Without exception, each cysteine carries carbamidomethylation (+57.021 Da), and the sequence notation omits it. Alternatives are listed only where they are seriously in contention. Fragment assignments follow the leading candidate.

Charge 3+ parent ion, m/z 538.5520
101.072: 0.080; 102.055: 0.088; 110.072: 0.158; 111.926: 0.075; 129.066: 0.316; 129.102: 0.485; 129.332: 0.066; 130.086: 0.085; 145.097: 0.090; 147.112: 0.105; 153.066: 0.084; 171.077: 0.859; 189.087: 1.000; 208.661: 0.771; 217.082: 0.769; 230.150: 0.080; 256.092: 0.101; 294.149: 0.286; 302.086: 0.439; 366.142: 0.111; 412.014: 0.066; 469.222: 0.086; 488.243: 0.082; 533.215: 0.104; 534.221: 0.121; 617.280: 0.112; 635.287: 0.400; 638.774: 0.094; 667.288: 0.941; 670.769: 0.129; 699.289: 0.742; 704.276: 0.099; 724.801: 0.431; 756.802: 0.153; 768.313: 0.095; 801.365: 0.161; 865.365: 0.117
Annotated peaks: imm E = 102.06, y(1)-18 = 129.10, y(1)-17 = 130.09, y(1) = 147.11, a(2) = 189.09, b(2) = 217.08, y(2)-64 = 230.15, b(3)-18 = 256.09, y(2) = 294.15, b(7)-18^2+ = 366.14, y(4)-18 = 534.22, y(5)-64 = 617.28, y(12)-64^2+ = 667.29, y(12)^2+ = 699.29, y(13)-64^2+ = 724.80, y(13)^2+ = 756.80, y(6) = 768.31, y(7)-64 = 801.37, y(7) = 865.37
Match: TDGGM(ox)RDPSEEEM(ox)K - confident
PTMs: oxidation on M5 and oxidation on M13 | Elemental formula: C61H100N18O29S2 | Calculated monoisotopic mass: 1612.6345 Da | Precursor mass error: -0.2 ppm | Intensity explained: 60% | Order not fixed by the main ion series: G3-D7, S9-E12

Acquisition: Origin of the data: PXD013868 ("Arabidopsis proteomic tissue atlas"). organism=Arabidopsis thaliana. Sample conditions: strain: Columbia-0; genotype: wild type. The digesting enzyme was trypsin. Measured on Q Exactive HF (HCD).